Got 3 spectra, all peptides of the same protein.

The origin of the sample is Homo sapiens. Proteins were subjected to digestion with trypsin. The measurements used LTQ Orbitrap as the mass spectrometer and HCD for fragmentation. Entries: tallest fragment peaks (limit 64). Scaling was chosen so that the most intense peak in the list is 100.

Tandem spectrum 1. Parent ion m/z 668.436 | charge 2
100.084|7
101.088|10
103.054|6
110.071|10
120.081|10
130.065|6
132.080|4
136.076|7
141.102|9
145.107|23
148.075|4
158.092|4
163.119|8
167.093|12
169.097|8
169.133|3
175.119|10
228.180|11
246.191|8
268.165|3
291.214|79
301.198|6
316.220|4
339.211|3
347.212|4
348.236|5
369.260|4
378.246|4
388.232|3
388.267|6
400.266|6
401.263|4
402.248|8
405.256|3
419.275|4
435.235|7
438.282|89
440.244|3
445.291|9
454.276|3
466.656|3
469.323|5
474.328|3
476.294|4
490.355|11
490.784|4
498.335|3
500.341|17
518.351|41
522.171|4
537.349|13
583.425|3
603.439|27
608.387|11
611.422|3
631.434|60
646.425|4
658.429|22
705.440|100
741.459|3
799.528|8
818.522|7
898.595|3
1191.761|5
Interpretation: [iTRAQ4plex]-TK[iTRAQ4plex]IPAVFK[iTRAQ4plex]
How sure: confident
Assigned peaks: y5 = 705.440 | y2 = 438.282 | y1 = 291.214 | b3 = 631.434 | b2 = 518.351 | a3 = 603.439 | intact tag = 145.107 | b2-H2O = 500.341 | y3 = 537.349 | y4 = 608.387 | a2 = 490.355 | imm. F = 120.081 | int(PA-CO) = 141.102 | b5 = 799.528 | int(PA) = 169.097 | y6 = 818.522 | b5++ = 400.266 | b6 = 898.595 | int(PAV) = 268.165

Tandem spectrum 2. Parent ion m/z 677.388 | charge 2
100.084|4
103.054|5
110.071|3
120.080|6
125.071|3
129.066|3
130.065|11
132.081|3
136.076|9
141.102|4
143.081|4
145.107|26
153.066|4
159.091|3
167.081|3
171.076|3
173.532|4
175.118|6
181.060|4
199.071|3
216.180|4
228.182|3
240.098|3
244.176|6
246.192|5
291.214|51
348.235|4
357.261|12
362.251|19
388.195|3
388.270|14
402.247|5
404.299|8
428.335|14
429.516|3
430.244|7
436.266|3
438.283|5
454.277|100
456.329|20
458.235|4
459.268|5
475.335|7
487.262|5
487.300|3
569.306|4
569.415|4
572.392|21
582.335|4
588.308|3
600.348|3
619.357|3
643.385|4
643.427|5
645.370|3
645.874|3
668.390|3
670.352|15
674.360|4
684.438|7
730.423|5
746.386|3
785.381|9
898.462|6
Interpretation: [iTRAQ4plex]-VLVLDTDYK[iTRAQ4plex]
How sure: fairly confident
Assigned peaks: y2 = 454.277 | y1 = 291.214 | intact tag = 145.107 | b3 = 456.329 | y4 = 670.352 | a3 = 428.335 | b2 = 357.261 | y5 = 785.381 | imm. Y = 136.076 | b5 = 684.438 | y6 = 898.462 | b1 = 244.176 | a1 = 216.180 | b4 = 569.415 | y3 = 569.306 | y2-H2O = 436.266 | prec-H2O++ = 668.390

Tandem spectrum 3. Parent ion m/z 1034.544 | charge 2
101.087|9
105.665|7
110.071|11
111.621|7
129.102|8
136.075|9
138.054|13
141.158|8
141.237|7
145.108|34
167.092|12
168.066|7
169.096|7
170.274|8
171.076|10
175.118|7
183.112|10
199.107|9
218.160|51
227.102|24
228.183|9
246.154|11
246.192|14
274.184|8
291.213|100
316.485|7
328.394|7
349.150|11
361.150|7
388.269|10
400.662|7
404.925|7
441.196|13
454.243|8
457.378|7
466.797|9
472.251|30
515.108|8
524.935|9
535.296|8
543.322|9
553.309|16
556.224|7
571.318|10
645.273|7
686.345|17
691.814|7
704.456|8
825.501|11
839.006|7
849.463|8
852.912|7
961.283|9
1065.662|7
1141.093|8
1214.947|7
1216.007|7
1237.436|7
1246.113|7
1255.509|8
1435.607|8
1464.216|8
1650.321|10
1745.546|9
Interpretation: [iTRAQ4plex]-TPEVDDEALEK[iTRAQ4plex]FDK[iTRAQ4plex]
How sure: confident
Assigned peaks: y1 = 291.213 | a1 = 218.160 | intact tag = 145.108 | b3 = 472.251 | b5 = 686.345 | y3 = 553.309 | int(PEVD) = 441.196 | b1 = 246.154 | y4 = 825.501 | b4 = 571.318 | a4 = 543.322 | y1-NH3 = 274.184 | b3-H2O = 454.243 | y3-H2O = 535.296 | int(PEVDD) = 556.224

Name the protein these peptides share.
Beta-lactoglobulin (LGB, P02754, Bos taurus).

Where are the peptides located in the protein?
TKIPAVFK (92-99), VLVLDTDYK (108-116), TPEVDDEALEKFDK (141-154).

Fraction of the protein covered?
17%, that is 31 of 178 residues.